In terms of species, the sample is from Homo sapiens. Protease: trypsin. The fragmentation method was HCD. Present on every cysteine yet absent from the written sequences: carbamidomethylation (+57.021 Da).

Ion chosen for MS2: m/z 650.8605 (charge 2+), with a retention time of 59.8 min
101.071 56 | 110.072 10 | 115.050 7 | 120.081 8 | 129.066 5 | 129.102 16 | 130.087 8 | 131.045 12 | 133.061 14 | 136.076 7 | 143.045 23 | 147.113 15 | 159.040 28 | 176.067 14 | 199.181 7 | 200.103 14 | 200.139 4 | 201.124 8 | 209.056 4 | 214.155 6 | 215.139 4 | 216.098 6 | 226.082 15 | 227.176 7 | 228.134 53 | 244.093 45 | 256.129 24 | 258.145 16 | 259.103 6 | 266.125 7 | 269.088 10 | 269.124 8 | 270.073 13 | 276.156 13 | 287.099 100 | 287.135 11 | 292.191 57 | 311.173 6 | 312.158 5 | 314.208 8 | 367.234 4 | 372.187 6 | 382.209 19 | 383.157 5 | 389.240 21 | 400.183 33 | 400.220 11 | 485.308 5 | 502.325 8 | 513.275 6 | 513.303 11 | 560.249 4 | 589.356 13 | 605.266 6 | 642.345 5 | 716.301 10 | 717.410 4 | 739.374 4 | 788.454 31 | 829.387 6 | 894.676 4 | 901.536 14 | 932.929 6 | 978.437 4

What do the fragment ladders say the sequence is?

Precursor (2+) at m/z 650.8605: neutral mass 1299.706 Da.

y series (read from the C-terminus; start 19.018, water plus a proton):
y1 147.113: +128.095 = K
y2 276.156: +129.043 = E
y3 389.240: +113.084 = L/I
y4 502.325: +113.085 = L/I
y5 589.356: +87.031 = S
y6 717.410: +128.054 = Q
y7 788.454: +71.044 = A
y8 901.536: +113.082 = L/I
From: last y ion; to: whole peptide (MH+); difference: 399.18 = an open gap

Beginning at a proton (1.007), read the b ions from the N-terminus:
b1 159.040: +158.033 = D with the terminal +43.01
b2 287.099: +128.059 = Q
b3 400.183: +113.084 = L/I

Sequence matched: [+43.0058]-DQLIAQSLLEK (theoretical mass 1299.703 Da). Telling L from I takes more than these masses.

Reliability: confident, 99%
Explained peaks:
m/z 101.071: Imm-Q
m/z 129.102: y1-H2O
m/z 130.087: y1-NH3
m/z 131.045: a1
m/z 147.113: y1
m/z 159.040: b1
m/z 258.145: y2-H2O
m/z 259.103: a2
m/z 269.088: b2-H2O
m/z 269.124: internal AQS-H2O
m/z 270.073: b2-NH3
m/z 276.156: y2
m/z 287.099: b2
m/z 287.135: internal AQS
m/z 314.208: internal SLL
m/z 372.187: a3
m/z 383.157: b3-NH3
m/z 389.240: y3
m/z 400.183: b3
m/z 400.220: internal IAQS
m/z 502.325: y4
m/z 589.356: y5
m/z 642.345: precursor-NH3++
m/z 717.410: y6
m/z 788.454: y7
m/z 901.536: y8